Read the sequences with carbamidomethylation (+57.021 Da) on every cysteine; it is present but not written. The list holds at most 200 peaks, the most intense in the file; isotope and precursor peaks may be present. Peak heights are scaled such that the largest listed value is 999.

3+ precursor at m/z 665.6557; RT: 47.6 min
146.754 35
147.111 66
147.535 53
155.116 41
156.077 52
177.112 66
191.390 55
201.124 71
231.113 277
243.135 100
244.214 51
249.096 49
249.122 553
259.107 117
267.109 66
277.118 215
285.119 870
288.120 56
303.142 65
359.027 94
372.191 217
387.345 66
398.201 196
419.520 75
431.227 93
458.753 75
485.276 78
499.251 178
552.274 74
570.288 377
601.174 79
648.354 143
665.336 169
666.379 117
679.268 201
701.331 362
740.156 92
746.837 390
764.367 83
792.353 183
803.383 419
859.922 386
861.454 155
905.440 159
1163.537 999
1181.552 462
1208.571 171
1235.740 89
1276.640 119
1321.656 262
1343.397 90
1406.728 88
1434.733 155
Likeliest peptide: EFLLYRDEDIMATLHE
Match probability: 0.99
Competing matches: nothing close
Mods: none
Precursor error: -0.1 ppm
Bonds covered: 9 of 15
Protein match: Protein groES (At1g23100, Q8LDC9)
Protein's organism: Arabidopsis thaliana
Neutral mass: 1993.945 Da
Order not shown by the fragments: E1-F2, Y5-D9, H15-E16
Peak labels: 249.12 is a(2), 259.11 is b(2)-H2O, 267.11 is y(2)-H2O, 277.12 is b(2), 285.12 is y(2), 372.19 is b(3)-H2O, 398.20 is y(3), 485.28 is b(4)-H2O, 499.25 is y(4), 552.27 is y(5)-H2O, 570.29 is y(5), 701.33 is y(6), 746.84 is y(12)++, 803.38 is y(13)++, 859.92 is y(14)++, 1163.54 is b(9)-H2O, 1181.55 is b(9)

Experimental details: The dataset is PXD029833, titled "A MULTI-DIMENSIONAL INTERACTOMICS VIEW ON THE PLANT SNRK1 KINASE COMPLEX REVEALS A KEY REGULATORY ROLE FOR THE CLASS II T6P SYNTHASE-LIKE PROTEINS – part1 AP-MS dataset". Sample source (organism): Arabidopsis thaliana. Digestion was done with trypsin.